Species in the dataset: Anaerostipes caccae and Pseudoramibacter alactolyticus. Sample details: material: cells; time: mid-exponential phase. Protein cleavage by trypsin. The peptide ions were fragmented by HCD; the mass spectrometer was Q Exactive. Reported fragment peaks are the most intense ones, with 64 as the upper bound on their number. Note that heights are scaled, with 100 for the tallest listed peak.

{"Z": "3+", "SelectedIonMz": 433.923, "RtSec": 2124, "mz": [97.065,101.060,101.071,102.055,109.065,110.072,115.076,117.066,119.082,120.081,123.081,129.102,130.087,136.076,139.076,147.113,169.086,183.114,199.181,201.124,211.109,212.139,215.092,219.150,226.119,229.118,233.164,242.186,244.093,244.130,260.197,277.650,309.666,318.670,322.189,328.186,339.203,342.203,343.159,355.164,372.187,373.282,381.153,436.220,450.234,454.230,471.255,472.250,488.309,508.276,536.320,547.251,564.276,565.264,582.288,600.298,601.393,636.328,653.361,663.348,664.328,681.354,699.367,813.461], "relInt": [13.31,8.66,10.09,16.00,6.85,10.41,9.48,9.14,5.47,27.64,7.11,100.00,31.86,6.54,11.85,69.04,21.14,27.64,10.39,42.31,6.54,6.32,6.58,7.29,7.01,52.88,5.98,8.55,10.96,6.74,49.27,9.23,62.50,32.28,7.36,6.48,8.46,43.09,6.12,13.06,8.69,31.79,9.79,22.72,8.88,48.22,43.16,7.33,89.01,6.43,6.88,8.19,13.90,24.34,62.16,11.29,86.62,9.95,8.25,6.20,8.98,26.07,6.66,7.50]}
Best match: EVKDQVIDLIK (99%)
Formula: C58H102N14O19 | Matched intensity: 65% | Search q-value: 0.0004 | Organism: Anaerostipes caccae
Explained peaks:
147.113,y1
260.197,y2
373.282,y3
488.309,y4
601.393,y5
536.320,y9++
229.118,b2
600.298,b5
699.367,b6
129.102,y1-H2O
130.087,y1-NH3
242.186,y2-H2O
211.109,b2-H2O
339.203,b3-H2O
454.230,b4-H2O
582.288,b5-H2O
681.354,b6-H2O
102.055,a1
201.124,a2
244.093,int DQ
244.130,int KD
328.186,int VID
342.203,int IDL
343.159,int DQV
372.187,int KDQ
471.255,int VKDQ
101.071,Imm-Q